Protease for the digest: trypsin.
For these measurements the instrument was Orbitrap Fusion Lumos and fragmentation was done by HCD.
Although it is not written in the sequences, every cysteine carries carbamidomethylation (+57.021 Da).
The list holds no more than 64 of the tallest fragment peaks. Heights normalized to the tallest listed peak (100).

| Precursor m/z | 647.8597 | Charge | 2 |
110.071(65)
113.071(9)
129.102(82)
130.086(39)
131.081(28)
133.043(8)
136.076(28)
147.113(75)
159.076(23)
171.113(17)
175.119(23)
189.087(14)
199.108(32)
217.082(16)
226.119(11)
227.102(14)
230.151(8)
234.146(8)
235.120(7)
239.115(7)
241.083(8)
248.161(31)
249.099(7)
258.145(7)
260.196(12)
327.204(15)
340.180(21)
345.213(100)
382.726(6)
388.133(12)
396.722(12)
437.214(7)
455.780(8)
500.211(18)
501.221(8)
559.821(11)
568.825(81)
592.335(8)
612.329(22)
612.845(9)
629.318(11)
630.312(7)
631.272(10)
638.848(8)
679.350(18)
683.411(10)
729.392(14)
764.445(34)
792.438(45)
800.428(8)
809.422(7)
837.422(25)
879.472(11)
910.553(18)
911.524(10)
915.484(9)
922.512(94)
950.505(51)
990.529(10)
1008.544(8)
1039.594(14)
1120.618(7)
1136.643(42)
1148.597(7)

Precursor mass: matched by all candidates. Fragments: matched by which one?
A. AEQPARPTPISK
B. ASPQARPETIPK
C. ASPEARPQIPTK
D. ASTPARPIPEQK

Selected: C, ASPEARPQIPTK. Matched fragment ions of the b and y series: 4 for A, 9 for B, 13 for C and 6 for D.

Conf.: 99%
Peaks accounted for:
129.102	y1-H2O
130.086	y1-NH3
131.081	a2
147.113	y1
159.076	b2
171.113	int. PT-CO
199.108	int. PT
226.119	int. PQ
227.102	int. PE
230.151	y2-H2O
248.161	y2
327.204	y3-H2O
345.213	y3
455.780	y8++
559.821	y10-H2O++
568.825	y10++
638.848	precursor-H2O++
679.350	int. PEARPQ
683.411	y6
809.422	a8
837.422	b8
910.553	y8
922.512	a9
950.505	b9
1039.594	y9
1120.618	a11
1136.643	y10
1148.597	b11